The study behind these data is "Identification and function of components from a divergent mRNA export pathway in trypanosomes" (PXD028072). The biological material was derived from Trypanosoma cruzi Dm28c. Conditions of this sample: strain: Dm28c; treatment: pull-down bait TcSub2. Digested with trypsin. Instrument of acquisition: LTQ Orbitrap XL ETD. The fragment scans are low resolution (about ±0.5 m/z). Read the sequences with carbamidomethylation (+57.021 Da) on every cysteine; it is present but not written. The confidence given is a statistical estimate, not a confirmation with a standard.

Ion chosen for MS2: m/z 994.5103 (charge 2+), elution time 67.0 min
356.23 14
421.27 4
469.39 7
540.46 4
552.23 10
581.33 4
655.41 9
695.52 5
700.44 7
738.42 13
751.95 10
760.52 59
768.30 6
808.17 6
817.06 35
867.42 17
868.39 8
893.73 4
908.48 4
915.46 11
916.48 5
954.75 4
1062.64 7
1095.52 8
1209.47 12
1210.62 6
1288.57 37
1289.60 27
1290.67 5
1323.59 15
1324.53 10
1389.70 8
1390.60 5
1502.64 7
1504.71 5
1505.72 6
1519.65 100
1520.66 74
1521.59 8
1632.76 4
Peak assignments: y3+ = 421.27, y4+ = 552.23, y6+ = 738.42, y7+ = 867.42, y9+ = 1095.52, y10+ = 1209.47, y11+ = 1323.59, y13+ = 1519.65, y13++ = 760.52, y14+ = 1632.76, y14++ = 817.06, b3+ = 356.23, b4+ = 469.39, b8+ = 893.73, y13-NH3+ = 1502.64, y7+ M+1 = 868.39, y10+ M+1 = 1210.62, y11+ M+1 = 1324.53, y13+ M+1 = 1520.66
Shortlist:
1. ILEIPVNNLDEGEMVFR	0.99
Theoretical neutral mass: 1987.0085 Da
Bonds covered: 9 of 16
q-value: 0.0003
Protein's organism: Trypanosoma cruzi
Measured neutral mass: 1987.006 Da